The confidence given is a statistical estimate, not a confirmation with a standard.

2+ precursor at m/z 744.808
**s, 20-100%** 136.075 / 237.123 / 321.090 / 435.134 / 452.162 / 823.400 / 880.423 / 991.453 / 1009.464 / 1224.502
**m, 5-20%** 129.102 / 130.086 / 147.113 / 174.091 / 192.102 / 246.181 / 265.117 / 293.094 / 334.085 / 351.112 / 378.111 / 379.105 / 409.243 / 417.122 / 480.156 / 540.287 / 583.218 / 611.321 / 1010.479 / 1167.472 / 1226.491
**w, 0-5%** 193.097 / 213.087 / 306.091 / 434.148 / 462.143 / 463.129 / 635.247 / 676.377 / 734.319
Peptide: [Acetyl]-YGGC[Carbamidomethyl]EGPDAMYVK (very high, 99%)
Modifications: acetylation on the N-terminus and carbamidomethylation on C4
Chemical formula: C64H93N15O22S2
Theoretical neutral mass: 1487.6061 Da
Share of listed intensity explained: 48%
Protein match: Elongin-C (ELOC, Q15369)
Species: Homo sapiens
Observed mass: 1487.601 Da
Order not fixed by the main ion series: Y1-C4, P7-D8
Interpreted peaks: {"y1-H2O": 129.10, "y1-NH3": 130.09, "Y immonium": 136.08, "y1": 147.11, "int. PD": 213.09, "y2": 246.18, "y3": 409.24, "a4": 452.16, "b4-H2O": 462.14, "b4": 480.16, "y4": 540.29, "y5": 611.32, "y7": 823.40, "y8": 880.42, "y9-H2O": 991.45, "y9": 1009.46}

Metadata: The specimen is from Homo sapiens. MS/MS fragmentation: HCD.